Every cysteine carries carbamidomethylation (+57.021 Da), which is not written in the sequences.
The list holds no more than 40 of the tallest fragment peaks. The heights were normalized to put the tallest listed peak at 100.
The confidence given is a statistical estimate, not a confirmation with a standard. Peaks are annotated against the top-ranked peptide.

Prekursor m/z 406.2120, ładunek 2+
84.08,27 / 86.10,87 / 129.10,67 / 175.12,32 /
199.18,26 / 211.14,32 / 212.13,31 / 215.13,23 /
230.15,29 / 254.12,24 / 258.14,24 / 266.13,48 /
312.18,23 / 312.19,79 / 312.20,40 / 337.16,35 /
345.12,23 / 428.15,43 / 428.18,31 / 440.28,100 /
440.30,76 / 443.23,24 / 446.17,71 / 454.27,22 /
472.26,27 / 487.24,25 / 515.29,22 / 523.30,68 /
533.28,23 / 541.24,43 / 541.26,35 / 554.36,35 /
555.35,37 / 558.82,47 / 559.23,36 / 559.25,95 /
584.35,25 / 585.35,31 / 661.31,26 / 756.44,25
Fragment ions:
84.08  immonium K-NH3
175.12  y1
312.18  y2
541.24  y5
Possible sequences:
1. KAADGGHR (0.90)
Modifications: none; Calculated mass: 810.4096 Da; Error: -0.2 ppm; Explained intensity: 8%; Backbone bonds with an ion: 3 of 7; Observed mass: 810.409 Da; Order not fixed by the main ion series: K1-A3, D4-G6

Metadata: Material from Homo sapiens was analysed. The sample: material: induced pluripotent stem cells; strain: 32R1-P32. Proteins were subjected to digestion with trypsin. The experiment used TripleTOF 5600 as its mass spectrometer.